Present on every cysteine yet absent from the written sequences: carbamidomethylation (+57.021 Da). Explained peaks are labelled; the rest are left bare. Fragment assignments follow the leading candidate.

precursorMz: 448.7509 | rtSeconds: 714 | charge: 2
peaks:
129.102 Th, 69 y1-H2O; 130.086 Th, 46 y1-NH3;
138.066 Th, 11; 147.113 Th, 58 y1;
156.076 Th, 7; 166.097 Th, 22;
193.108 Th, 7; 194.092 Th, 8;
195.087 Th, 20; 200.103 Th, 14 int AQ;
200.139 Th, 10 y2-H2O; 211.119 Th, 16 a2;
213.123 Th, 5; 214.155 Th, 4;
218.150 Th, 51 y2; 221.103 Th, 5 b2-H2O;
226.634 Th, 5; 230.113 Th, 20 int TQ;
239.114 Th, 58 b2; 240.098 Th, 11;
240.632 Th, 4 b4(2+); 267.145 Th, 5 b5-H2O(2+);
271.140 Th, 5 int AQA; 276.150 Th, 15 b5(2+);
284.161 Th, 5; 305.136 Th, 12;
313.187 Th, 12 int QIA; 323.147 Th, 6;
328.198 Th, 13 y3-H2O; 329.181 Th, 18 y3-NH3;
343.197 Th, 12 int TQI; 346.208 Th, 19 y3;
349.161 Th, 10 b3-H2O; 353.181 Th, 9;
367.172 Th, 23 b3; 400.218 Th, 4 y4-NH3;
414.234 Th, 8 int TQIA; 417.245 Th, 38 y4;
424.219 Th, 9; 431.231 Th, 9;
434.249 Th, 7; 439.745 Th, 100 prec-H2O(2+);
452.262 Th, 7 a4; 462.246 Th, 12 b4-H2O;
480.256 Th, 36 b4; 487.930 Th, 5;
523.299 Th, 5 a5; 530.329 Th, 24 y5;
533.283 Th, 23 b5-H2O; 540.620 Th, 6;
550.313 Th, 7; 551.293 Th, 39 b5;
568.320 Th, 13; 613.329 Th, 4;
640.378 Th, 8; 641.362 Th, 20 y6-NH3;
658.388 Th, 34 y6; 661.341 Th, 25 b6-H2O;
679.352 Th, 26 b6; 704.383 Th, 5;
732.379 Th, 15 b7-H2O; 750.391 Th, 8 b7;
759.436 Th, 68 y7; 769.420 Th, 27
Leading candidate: HTQIAQAK, probability 99%
Calculated mass: 895.4876 Da
Error: -0.4 ppm
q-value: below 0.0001
Stretches of unproven order: none

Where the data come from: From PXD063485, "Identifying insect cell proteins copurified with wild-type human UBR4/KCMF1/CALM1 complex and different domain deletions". Sample source (organism): Trichoplusia ni. Proteins were proteolysed with trypsin. Setup: Orbitrap Exploris 480, HCD.